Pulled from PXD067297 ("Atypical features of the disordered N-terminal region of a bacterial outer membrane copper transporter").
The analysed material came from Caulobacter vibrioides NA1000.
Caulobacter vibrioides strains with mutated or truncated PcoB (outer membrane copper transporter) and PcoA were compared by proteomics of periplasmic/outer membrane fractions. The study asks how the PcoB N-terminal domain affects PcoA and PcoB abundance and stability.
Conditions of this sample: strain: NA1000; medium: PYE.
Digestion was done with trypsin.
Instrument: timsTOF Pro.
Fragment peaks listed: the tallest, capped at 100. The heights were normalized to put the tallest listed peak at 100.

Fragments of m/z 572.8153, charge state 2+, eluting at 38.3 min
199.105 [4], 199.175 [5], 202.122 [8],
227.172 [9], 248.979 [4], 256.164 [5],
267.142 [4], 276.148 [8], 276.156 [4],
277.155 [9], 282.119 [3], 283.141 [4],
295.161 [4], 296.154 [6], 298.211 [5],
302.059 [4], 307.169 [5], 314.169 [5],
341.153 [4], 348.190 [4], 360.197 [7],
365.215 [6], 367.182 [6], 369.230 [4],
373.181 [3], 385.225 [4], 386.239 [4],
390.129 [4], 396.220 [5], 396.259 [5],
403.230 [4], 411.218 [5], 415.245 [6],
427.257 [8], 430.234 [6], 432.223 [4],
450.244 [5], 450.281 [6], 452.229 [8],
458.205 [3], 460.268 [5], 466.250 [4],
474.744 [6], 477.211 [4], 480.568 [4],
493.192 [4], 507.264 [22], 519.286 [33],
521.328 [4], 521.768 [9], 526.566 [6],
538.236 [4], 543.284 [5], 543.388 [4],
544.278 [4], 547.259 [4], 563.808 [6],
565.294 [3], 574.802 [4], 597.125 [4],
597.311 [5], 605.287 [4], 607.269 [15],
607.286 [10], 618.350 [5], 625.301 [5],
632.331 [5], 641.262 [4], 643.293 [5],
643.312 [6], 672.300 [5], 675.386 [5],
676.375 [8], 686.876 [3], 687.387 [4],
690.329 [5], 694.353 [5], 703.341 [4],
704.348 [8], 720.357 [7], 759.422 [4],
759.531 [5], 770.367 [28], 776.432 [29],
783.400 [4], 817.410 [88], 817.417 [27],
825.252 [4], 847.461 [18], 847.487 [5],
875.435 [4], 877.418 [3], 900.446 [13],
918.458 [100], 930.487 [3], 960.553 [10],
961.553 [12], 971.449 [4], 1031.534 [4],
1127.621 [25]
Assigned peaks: 276.16 [y2], 607.27 [y5], 720.36 [y6], 817.41 [y7], 918.46 [y8], 1031.53 [y9], 227.17 [b2], 703.34 [y6-17], 900.45 [y8-18], 507.26 [y9-18^2+], 563.81 [precursor-18^2+], 390.13 [internal MEE]
Proposed peptide: LITPIAMEEK
Probability correct: 99%
Monoisotopic mass: 1143.6209 Da
Mass error: -4.3 ppm
Explained intensity: 32%
Backbone bonds with an ion: 6 of 9
Protein match: Elongation factor Tu (tufA, Q99QM0)
Protein positions: 365-374
Species: Caulobacter vibrioides
Precursor neutral mass: 1143.616 Da